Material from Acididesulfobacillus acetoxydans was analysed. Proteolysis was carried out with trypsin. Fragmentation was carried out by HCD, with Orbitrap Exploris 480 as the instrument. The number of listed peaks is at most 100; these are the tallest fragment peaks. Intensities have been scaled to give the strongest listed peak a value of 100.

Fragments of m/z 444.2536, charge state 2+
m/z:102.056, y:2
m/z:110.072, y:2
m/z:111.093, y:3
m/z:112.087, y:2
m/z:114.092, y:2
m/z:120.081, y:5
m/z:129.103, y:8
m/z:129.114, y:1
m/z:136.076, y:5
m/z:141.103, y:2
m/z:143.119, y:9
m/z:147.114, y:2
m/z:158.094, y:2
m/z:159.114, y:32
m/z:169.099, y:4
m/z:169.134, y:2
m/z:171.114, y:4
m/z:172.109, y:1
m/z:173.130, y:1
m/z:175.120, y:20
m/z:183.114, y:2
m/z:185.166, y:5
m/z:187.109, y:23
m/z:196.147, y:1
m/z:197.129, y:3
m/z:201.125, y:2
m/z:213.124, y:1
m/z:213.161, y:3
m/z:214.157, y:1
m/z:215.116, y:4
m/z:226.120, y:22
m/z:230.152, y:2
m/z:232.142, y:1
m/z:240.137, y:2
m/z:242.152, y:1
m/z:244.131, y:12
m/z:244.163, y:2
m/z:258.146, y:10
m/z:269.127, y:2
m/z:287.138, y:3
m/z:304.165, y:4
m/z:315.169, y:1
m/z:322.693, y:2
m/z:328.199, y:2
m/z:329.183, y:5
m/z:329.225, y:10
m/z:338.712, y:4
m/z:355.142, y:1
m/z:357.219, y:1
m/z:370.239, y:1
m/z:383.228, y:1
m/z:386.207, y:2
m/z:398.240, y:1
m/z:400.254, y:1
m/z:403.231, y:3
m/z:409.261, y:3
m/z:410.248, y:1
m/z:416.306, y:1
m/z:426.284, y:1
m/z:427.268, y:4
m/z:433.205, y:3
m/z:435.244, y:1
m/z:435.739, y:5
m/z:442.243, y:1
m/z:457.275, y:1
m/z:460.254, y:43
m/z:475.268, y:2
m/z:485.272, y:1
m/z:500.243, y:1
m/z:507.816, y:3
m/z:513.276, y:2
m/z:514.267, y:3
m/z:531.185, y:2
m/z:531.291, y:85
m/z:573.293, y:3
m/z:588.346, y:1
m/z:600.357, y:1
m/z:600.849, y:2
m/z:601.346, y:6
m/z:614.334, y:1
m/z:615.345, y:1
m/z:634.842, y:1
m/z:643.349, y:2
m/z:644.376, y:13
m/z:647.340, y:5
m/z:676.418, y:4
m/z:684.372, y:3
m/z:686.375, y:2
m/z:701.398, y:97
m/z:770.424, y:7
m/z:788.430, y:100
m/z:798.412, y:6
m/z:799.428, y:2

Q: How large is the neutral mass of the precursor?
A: 886.493 Da, the result of (m/z minus 1.00728) times 2.

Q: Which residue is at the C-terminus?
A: R = arginine.

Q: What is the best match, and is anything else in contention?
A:
#1 VSGLAGVER (confidence 99%)

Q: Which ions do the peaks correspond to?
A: 175.120 is y1, 304.165 is y2, 403.231 is y3, 460.254 is y4, 531.291 is y5, 644.376 is y6, 322.693 is y6++, 701.398 is y7, 788.430 is y8, 187.109 is b2, 244.131 is b3, 357.219 is b4, 485.272 is b6, 158.094 is y1-NH3, 287.138 is y2-NH3, 386.207 is y3-NH3, 442.243 is y4-H2O, 513.276 is y5-H2O, 514.267 is y5-NH3, 684.372 is y7-NH3, 770.424 is y8-H2O, 169.099 is b2-H2O, 226.120 is b3-H2O, 159.114 is a2, 435.244 is p-H2O++, 435.739 is p-NH3++, 143.119 is int GL-CO, 171.114 is int GL, 240.137 is int SGL-H2O, 242.152 is int GLA, 258.146 is int SGL, 329.183 is int SGLA, 102.056 is immonium E, 112.087 is immonium R-NH3, 129.114 is immonium R

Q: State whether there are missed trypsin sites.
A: Zero.

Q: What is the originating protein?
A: D-lysine 5,6-aminomutase alpha subunit (DEACI_2074, A0A8S0W384), residues 535 to 543.

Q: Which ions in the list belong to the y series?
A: y1, y2, y3, y4, y5, y6, y7 and y8.

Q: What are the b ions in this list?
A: b2, b3, b4 and b6.